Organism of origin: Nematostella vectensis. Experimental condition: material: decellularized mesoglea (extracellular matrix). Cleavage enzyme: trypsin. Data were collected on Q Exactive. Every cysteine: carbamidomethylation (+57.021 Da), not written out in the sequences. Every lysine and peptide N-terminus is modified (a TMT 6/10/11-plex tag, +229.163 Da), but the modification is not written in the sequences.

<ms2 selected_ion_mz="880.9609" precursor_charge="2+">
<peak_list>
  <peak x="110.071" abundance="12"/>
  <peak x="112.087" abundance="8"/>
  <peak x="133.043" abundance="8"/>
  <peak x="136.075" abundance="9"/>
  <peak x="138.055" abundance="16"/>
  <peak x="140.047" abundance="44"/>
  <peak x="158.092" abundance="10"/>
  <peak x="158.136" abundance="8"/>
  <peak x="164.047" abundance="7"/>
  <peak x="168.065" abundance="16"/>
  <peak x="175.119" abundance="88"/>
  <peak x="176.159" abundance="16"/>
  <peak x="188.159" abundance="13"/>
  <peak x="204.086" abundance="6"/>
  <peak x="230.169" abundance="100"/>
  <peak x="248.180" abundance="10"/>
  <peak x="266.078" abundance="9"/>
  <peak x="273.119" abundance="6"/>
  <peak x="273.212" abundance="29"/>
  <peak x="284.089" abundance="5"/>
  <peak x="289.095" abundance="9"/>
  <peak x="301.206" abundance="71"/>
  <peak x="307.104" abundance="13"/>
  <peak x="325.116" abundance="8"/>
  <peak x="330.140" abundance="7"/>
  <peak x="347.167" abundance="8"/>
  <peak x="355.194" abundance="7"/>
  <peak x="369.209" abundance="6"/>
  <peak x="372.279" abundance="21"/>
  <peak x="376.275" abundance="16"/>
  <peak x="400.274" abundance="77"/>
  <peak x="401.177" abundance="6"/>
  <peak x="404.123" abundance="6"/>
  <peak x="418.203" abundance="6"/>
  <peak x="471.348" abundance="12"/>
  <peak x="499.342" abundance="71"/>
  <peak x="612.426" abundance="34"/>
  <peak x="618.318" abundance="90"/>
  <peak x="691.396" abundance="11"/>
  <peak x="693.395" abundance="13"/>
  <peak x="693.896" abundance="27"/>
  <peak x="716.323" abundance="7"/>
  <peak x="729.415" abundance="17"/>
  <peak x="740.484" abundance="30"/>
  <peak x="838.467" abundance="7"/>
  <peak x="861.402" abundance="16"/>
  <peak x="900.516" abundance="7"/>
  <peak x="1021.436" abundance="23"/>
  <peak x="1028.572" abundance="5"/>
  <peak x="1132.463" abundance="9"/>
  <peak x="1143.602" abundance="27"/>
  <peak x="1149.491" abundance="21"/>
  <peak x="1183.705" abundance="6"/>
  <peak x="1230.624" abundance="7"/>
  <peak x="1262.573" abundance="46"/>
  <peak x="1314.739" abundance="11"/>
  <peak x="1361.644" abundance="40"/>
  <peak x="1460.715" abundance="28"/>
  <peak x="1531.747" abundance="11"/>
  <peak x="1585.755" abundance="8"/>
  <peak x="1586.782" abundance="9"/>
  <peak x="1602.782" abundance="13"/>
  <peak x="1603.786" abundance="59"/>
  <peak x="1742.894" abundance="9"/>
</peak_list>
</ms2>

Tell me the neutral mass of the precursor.
The neutral mass is 1759.907 Da, from (m/z − 1.00728) × 2.

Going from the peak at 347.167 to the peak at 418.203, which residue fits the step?
The residue matching the gap of 71.036 is alanine (A), residue mass 71.037.

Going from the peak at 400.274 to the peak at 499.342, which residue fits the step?
Subtraction gives 99.068, which matches the residue mass of valine (V) (99.068).

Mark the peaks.
112.09 imm(R-NH3) | 133.04 imm(C(cam)) | 158.09 y1-NH3 | 175.12 y1 | 230.17 intact tag | 273.12 y2-NH3 | 273.21 a1 | 289.10 internal QC | 301.21 b1 | 330.14 y3-NH3 | 347.17 y3 | 372.28 a2 | 400.27 b2 | 401.18 y4-NH3 | 404.12 internal CGAD | 418.20 y4 | 471.35 a3 | 499.34 b3 | 612.43 b4 | 618.32 y6 | 716.32 y7-NH3 | 740.48 b5 | 861.40 y9 | 900.52 b6 | 1021.44 y10 | 1028.57 b8 | 1132.46 y11-NH3 | 1143.60 b9 | 1149.49 y11 | 1230.62 b10 | 1262.57 y12 | 1361.64 y13 | 1460.72 y14

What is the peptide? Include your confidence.
AVVLQCGADSLAGDR - 99%

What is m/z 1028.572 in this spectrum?
m/z 1028.572 = b8; the first 8 residues (AVVLQCGA), charge 1+.